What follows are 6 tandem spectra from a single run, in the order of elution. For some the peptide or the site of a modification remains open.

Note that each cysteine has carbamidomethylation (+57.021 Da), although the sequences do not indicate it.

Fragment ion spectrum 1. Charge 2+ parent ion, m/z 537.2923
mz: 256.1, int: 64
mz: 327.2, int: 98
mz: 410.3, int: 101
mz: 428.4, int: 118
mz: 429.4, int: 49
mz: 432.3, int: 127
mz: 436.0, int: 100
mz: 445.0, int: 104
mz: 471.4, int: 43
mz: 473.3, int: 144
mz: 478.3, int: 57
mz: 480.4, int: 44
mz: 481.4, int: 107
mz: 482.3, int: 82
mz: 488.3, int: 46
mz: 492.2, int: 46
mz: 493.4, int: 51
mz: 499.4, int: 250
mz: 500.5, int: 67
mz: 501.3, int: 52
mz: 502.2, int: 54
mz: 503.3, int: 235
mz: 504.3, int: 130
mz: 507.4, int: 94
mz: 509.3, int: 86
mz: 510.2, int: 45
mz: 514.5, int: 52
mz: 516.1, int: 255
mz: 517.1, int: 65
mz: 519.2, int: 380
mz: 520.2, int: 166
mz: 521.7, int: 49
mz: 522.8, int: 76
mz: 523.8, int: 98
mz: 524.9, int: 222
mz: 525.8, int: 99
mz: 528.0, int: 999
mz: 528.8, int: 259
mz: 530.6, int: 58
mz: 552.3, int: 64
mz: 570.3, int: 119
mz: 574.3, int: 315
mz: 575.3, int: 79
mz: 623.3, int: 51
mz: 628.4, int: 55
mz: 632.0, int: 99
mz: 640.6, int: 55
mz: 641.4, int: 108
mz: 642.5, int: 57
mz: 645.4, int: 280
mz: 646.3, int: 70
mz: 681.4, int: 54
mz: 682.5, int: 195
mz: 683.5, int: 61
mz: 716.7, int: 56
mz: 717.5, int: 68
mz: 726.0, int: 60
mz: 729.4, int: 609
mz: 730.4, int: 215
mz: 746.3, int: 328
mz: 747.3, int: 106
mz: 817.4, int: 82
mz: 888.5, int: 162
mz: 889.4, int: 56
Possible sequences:
1. LAAATAAADAAR picked at isotope +1 (99%)
Matched peaks:
| m/z | ion |
|---|---|
| 432.3 | y4 |
| 503.3 | y5 |
| 574.3 | y6 |
| 645.4 | y7 |
| 746.3 | y8 |
| 817.4 | y9 |
| 888.5 | y10 |
| 445.0 | y10^2 |
| 480.4 | y11^2 |
| 256.1 | b3 |
| 327.2 | b4 |
| 428.4 | b5 |
| 499.4 | b6 |
| 570.3 | b7 |
| 641.4 | b8 |
| 628.4 | y7-17 |
| 729.4 | y8-17 |
| 410.3 | b5-18 |
| 481.4 | b6-18 |
| 552.3 | b7-18 |
| 528.0 | precursor-18^2 |
| 500.5 | b6 iso1 |
| 575.3 | y6 iso1 |
| 642.5 | b8 iso1 |
| 646.3 | y7 iso1 |
| 730.4 | y8-17 iso1 |
| 747.3 | y8 iso1 |
| 889.4 | y10 iso1 |

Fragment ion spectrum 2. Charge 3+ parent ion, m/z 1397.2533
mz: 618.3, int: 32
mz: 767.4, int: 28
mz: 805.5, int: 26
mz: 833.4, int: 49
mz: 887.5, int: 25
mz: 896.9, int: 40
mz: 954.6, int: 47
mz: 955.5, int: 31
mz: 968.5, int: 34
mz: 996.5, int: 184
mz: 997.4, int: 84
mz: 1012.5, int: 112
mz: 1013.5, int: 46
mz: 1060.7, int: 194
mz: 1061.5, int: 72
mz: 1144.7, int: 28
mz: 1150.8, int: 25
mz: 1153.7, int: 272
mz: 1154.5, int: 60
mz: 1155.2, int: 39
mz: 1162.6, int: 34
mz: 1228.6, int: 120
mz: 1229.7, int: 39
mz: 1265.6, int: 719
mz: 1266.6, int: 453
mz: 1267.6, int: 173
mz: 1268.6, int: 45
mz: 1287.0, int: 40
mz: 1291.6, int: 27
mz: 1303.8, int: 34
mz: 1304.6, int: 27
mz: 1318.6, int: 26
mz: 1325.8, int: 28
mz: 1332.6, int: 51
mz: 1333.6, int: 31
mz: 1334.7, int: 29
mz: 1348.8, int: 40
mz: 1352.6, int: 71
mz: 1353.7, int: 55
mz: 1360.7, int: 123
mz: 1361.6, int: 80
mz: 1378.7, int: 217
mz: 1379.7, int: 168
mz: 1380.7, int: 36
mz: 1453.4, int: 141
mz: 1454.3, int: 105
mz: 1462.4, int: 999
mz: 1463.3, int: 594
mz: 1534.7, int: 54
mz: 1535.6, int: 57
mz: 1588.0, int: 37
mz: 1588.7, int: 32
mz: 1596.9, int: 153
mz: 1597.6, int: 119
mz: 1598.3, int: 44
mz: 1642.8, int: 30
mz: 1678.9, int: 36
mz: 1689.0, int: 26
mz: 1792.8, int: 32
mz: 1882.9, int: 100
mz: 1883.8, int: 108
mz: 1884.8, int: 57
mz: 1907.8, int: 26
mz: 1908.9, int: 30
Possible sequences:
1. ITDREFAYPGDPGYNADGEPDDEEGGEEEEEEAGGKEGK picked at isotope +2 (80%)
2. ITDREFAYPGDPGYN(+0.98)ADGEPDDEEGGEEEEEEAGGKEGK picked at isotope +1 (10%)
A deamidated peptide is hard to tell from a heavier isotope of the unmodified one.
Matched peaks (first sequence):
| m/z | ion |
|---|---|
| 1162.6 | y11 |
| 1291.6 | y12 |
| 1534.7 | y15 |
| 1792.8 | y17 |
| 896.9 | y17^2 |
| 1907.8 | y18 |
| 954.6 | y18^2 |
| 1060.7 | y20^2 |
| 1153.7 | y22^2 |
| 1303.8 | y25^2 |
| 1462.4 | y28^2 |
| 1596.9 | y31^2 |
| 833.4 | b7 |
| 996.5 | b8 |
| 1265.6 | b11 |
| 1882.9 | b17 |
| 1642.8 | b30^2 |
| 887.5 | y9-17 |
| 805.5 | a7 |
| 968.5 | a8 |
| 1453.4 | y28-18^2 or y28-17^2 |
| 997.4 | b8 iso1 |
| 1266.6 | b11 iso1 |
| 1535.6 | y15 iso1 |
| 1883.8 | b17 iso1 |
| 1908.9 | y18 iso1 |

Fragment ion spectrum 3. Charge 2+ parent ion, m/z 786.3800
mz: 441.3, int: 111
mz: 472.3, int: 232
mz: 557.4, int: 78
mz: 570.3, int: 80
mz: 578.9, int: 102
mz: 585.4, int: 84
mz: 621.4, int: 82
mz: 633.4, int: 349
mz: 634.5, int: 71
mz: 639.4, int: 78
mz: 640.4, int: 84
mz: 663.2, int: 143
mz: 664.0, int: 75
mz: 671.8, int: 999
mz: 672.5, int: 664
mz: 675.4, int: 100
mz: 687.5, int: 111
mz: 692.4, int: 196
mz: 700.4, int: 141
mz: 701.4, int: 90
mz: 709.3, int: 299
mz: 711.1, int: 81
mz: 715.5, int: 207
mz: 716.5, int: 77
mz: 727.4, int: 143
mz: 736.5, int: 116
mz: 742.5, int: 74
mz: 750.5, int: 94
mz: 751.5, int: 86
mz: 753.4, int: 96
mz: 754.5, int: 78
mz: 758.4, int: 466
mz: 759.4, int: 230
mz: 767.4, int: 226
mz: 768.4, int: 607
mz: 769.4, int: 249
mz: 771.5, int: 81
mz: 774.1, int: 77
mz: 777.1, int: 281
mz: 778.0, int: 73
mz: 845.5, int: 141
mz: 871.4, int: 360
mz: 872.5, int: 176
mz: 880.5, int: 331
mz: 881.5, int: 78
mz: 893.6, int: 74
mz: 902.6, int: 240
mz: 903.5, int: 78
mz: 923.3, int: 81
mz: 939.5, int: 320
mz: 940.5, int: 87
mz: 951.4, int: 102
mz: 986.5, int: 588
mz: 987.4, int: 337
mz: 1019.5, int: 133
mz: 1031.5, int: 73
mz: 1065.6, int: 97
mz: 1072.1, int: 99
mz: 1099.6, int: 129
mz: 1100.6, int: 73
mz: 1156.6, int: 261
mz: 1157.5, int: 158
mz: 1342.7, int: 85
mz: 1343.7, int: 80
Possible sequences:
1. VEWGIDLSTEHER picked at isotope +1 (99%)
Matched peaks:
| m/z | ion |
|---|---|
| 441.3 | y3 |
| 570.3 | y4 |
| 758.4 | y6 |
| 871.4 | y7 |
| 986.5 | y8 |
| 1099.6 | y9 |
| 1156.6 | y10 |
| 578.9 | y10^2 |
| 1342.7 | y11 |
| 671.8 | y11^2 |
| 736.5 | y12^2 |
| 472.3 | b4 |
| 585.4 | b5 |
| 700.4 | b6 |
| 557.4 | a5 |
| 777.1 | precursor-18^2 |
| 759.4 | y6 iso1 |
| 872.5 | y7 iso1 |
| 987.4 | y8 iso1 |
| 1100.6 | y9 iso1 |
| 1157.5 | y10 iso1 |
| 1343.7 | y11 iso1 |

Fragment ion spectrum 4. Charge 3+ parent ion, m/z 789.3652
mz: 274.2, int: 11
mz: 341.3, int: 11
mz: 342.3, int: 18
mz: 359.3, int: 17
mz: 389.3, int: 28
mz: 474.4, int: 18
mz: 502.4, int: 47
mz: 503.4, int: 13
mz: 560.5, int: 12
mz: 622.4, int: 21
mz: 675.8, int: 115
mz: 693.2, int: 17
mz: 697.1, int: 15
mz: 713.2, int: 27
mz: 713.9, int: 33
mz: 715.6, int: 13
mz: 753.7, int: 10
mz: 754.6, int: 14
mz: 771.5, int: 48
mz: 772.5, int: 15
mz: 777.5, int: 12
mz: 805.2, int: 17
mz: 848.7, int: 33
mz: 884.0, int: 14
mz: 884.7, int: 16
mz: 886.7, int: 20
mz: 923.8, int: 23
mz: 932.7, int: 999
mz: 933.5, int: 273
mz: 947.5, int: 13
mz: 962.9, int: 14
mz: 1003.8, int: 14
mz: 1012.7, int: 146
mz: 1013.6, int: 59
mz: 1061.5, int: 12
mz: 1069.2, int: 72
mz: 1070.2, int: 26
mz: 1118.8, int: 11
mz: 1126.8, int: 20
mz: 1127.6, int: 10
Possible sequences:
1. LDLCPASTDAASCHYTDLAGVK picked at isotope +1 (90%)
Matched peaks:
| m/z | ion |
|---|---|
| 848.7 | y16^2 |
| 932.7 | y18^2 |
| 1012.7 | y19^2 |
| 675.8 | y19^3 |
| 1069.2 | y20^2 |
| 713.2 | y20^3 |
| 1126.8 | y21^2 |

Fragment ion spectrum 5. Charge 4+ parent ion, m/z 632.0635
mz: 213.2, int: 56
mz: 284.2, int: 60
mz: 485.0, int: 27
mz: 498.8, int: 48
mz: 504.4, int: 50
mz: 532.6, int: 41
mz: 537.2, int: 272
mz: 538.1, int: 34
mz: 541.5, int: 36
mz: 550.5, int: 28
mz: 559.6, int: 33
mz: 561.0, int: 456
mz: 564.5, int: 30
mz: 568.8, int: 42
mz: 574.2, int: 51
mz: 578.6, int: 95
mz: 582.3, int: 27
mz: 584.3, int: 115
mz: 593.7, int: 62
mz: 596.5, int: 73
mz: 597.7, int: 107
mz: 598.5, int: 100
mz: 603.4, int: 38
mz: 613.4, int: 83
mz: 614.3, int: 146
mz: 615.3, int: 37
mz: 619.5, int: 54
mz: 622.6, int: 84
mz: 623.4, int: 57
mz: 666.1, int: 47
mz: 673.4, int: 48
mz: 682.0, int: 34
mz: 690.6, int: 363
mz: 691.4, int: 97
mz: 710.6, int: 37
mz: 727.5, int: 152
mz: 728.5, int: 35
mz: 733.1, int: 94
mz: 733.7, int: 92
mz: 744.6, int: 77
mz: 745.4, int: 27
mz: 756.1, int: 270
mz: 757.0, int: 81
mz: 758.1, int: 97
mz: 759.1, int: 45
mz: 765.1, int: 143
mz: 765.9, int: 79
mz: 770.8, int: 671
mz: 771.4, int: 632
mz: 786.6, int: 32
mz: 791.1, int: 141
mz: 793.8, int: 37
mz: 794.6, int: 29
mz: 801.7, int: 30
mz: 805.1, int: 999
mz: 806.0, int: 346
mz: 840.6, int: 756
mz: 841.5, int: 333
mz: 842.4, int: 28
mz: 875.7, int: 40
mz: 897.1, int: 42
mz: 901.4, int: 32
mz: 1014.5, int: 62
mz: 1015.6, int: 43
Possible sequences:
1. TLLQDKDSLMNALQASHDAHMGK picked at isotope +1 (55%)
Matched peaks:
| m/z | ion |
|---|---|
| 597.7 | y11^2 |
| 756.1 | y14^2 |
| 733.1 | y20^3 |
| 770.8 | y21^3 |
| 901.4 | b8 |
| 1014.5 | b9 |
| 690.6 | y13^2 or y19^3 |
| 1015.6 | b9 iso1 |

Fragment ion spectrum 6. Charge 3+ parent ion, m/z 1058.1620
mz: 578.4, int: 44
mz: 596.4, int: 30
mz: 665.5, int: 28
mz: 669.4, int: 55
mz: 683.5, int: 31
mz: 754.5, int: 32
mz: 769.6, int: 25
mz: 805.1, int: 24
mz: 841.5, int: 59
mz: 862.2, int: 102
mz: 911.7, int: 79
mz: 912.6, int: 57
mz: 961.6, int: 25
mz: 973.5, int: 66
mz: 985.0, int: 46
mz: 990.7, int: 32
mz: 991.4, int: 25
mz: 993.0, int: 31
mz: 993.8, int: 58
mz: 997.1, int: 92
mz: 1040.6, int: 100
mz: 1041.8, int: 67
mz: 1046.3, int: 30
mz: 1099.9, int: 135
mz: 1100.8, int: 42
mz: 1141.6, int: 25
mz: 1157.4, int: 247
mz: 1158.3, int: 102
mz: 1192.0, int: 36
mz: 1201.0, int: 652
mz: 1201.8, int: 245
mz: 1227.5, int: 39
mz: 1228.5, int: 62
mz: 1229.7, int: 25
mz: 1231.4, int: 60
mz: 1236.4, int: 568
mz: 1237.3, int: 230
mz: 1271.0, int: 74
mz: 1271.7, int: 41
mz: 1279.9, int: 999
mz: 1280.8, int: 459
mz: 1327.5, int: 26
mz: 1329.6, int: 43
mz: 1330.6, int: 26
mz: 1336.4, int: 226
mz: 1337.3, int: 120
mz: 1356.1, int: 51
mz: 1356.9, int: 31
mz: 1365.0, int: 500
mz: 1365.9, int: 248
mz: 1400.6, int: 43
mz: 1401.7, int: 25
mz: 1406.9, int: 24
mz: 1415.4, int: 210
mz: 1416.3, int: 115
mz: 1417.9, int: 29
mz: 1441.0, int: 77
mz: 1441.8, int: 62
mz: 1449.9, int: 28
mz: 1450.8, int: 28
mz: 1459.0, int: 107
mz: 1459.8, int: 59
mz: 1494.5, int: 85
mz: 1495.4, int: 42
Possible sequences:
1. ALASTGLSASDVN(+0.98)YVNAHATSTQAGDMAEYR (45%)
2. ALASTGLSASDVNYVN(+0.98)AHATSTQAGDMAEYR (40%)
Matched peaks (first sequence):
| m/z | ion |
|---|---|
| 669.4 | y5 |
| 1040.6 | y9 |
| 1141.6 | y10 |
| 1228.5 | y11 |
| 1329.6 | y12 |
| 1400.6 | y13 |
| 805.1 | y15^2 |
| 862.2 | y16^2 |
| 993.0 | y18^2 |
| 1099.9 | y20^2 |
| 1201.0 | y22^2 |
| 1236.4 | y23^2 |
| 1279.9 | y24^2 |
| 1336.4 | y25^2 |
| 1365.0 | y26^2 |
| 1415.4 | y27^2 |
| 1459.0 | y28^2 |
| 1494.5 | y29^2 |
| 997.1 | y29^3 |
| 596.4 | b7-18 |
| 754.5 | b9-18 |
| 1157.4 | y21^2 or b24-18^2 |
| 1229.7 | y11 iso1 |
| 1330.6 | y12 iso1 |
| 1401.7 | y13 iso1 |

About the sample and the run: Derived from Chlamydomonas reinhardtii. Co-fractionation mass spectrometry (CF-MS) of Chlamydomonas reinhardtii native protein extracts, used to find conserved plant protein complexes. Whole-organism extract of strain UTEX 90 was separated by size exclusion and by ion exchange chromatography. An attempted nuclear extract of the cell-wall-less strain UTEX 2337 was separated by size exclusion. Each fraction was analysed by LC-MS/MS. Native lysis (liquid N2 grinding, freeze-thaw, NP40 buffer, sonication) or CelLytic PN nuclear extraction; SEC (BioSep-SEC-s4000) or mixed-bed ion exchange (PolyWAX-PolyWAX-PolyCAT); trypsin digestion (SP3 or in solution); C18 desalting; 75 min topspeed CID LC-MS/MS on Orbitrap Fusion or Fusion Lumos. The sample: run type: fraction series; material: whole cells; fraction: 50. Protease: trypsin. The method of fragmentation was CID. Low-resolution MS/MS; allow 0.5 m/z on fragment masses.